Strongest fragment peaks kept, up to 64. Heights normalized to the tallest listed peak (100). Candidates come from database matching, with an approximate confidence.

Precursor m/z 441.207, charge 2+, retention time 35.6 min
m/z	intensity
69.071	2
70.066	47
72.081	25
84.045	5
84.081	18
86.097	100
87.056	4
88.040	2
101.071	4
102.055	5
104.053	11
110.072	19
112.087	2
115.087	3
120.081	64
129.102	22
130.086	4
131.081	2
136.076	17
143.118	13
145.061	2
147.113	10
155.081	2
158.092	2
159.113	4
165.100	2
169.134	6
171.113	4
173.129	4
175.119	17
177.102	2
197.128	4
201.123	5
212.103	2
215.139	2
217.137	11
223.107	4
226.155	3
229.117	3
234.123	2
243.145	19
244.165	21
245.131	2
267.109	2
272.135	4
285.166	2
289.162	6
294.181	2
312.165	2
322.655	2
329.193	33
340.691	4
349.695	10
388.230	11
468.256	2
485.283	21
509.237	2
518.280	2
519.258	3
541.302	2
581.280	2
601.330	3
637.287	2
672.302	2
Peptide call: MLDYDPK
Estimated confidence: 0.80
Not ruled out: anything else, 0.20
Measured neutral mass: 880.399 Da
Assignments: 86.097 = imm. L/I, 70.066 = imm. P, 129.102 = y1-H2O, 244.165 = y2, 84.081 = imm. K-NH3, 136.076 = imm. Y, 104.053 = imm. M, 217.137 = a2, 147.113 = y1, 130.086 = y1-NH3, 226.155 = y2-H2O, 88.040 = imm. D, 245.131 = b2, 637.287 = y5

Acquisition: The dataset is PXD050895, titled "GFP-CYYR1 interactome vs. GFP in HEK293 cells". Biological source: Homo sapiens. Recorded for this sample: strain: HEK293; material: cell lysate; extract: GFP-Trap affinity pull-down. The enzyme used for digestion was trypsin. Acquisition details: instrument Q Exactive HF-X, fragmentation HCD.